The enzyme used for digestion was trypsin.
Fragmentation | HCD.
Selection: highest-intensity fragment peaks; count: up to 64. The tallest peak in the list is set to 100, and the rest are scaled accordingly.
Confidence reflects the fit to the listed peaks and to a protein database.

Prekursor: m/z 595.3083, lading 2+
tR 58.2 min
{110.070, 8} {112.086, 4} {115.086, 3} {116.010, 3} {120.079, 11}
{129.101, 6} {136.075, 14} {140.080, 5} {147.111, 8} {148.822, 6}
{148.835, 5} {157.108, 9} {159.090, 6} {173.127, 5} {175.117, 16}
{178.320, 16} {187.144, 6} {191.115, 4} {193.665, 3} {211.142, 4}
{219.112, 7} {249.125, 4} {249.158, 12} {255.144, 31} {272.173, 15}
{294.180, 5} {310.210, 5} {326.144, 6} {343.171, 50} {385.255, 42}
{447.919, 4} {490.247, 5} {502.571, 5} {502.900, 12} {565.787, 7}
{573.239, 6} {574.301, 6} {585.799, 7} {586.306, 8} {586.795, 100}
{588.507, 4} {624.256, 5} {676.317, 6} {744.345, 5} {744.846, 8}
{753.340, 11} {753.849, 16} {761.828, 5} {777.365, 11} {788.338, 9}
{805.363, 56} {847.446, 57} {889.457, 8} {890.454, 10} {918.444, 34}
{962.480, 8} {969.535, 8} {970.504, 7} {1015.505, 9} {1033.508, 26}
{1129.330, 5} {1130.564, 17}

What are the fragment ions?
175.117 -> y1+ +R, 272.173 -> y2+ +P, 385.255 -> y3+ +L, 847.446 -> y6+ +FWE, 962.480 -> y7+ +D, 1033.508 -> y8+ +A, 343.171 -> b3+ +RAD, 490.247 -> b4+ +F, 676.317 -> b5+ +W, 805.363 -> b6+ +E, 918.444 -> b7+ +L, 1015.505 -> b8+ +P, 157.108 -> y1-H2O+, 255.144 -> y2-NH3+, 326.144 -> b3-NH3+, 788.338 -> b6-NH3+, 777.365 -> a6+, 890.454 -> a7+, 586.306 -> prec-H2O++, 586.795 -> prec-NH3++, 211.142 -> int(LP), 112.086 -> imm. R-NH3, 120.079 -> imm. F, 159.090 -> imm. W

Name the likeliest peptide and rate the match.
RADFWELPR (confidence 99%)

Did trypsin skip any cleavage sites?
Missed cleavages: 1; C-terminal to R1.

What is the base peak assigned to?
m/z 586.795, ion prec-NH3++, the whole peptide after loss of ammonia.

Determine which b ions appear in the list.
b3, b4, b5, b6, b7 and b8.

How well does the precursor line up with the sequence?
Taking 595.3093 as the calculated m/z, the error equals -1.6 ppm.